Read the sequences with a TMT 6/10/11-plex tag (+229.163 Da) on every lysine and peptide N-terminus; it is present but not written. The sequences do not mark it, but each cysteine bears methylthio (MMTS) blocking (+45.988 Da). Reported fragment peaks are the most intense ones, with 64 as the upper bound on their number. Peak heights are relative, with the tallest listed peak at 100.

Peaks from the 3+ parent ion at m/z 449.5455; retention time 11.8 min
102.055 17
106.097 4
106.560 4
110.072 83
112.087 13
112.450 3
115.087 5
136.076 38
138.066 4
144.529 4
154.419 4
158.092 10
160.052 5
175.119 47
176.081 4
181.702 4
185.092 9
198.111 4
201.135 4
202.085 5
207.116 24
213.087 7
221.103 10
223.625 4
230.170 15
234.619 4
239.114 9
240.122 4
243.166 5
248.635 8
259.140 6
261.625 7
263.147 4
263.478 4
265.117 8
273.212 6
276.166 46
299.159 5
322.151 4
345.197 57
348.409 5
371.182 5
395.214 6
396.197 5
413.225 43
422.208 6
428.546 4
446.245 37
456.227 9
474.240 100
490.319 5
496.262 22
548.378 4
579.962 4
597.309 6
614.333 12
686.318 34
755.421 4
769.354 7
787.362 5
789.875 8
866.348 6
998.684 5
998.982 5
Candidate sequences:
1. DEPDTM[Oxidation]HTR 99%
Molecular formula: C51[13C]4H88N15[15N]O21S
Precursor mass error: +0.9 ppm
Matched intensity: 74%
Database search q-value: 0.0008
Order not fixed by the main ion series: P3-D4
Fragment ions:
102.055 17 immonium E
106.097 4 n/a
106.560 4 n/a
110.072 83 immonium H
112.087 13 immonium R-NH3
112.450 3 n/a
115.087 5 n/a
136.076 38 n/a
138.066 4 n/a
144.529 4 n/a
154.419 4 n/a
158.092 10 y1-NH3
160.052 5 n/a
175.119 47 y1
176.081 4 n/a
181.702 4 n/a
185.092 9 int. PD-CO
198.111 4 y3-H2O^2
201.135 4 n/a
202.085 5 n/a
207.116 24 y3^2
213.087 7 int. PD
221.103 10 int. HT-H2O
223.625 4 n/a
230.170 15 intact tag
234.619 4 n/a
239.114 9 int. HT
240.122 4 n/a
243.166 5 n/a
248.635 8 n/a
259.140 6 y2-NH3
261.625 7 n/a
263.147 4 n/a
263.478 4 n/a
265.117 8 n/a
273.212 6 n/a
276.166 46 y2
299.159 5 n/a
322.151 4 y5-H2O^2
345.197 57 b1
348.409 5 n/a
371.182 5 n/a
395.214 6 y3-H2O
396.197 5 y3-NH3
413.225 43 y3
422.208 6 n/a
428.546 4 n/a
446.245 37 a2
456.227 9 b2-H2O
474.240 100 b2
490.319 5 n/a
496.262 22 y4-CH4SO
548.378 4 n/a
579.962 4 n/a
597.309 6 y5-CH4SO
614.333 12 n/a
686.318 34 b4
755.421 4 n/a
769.354 7 b5-H2O
787.362 5 b5
789.875 8 n/a
866.348 6 n/a
998.684 5 n/a
998.982 5 n/a

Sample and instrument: The sample was obtained from Oryctolagus cuniculus. Conditions of this sample: strain: New Zealand White; material: left ventricular myocardium; tmt channels: daunorubicin-treated and saline control, 3 animals each. Digestion of the proteins employed trypsin. For these measurements the instrument was Q Exactive and fragmentation was done by HCD.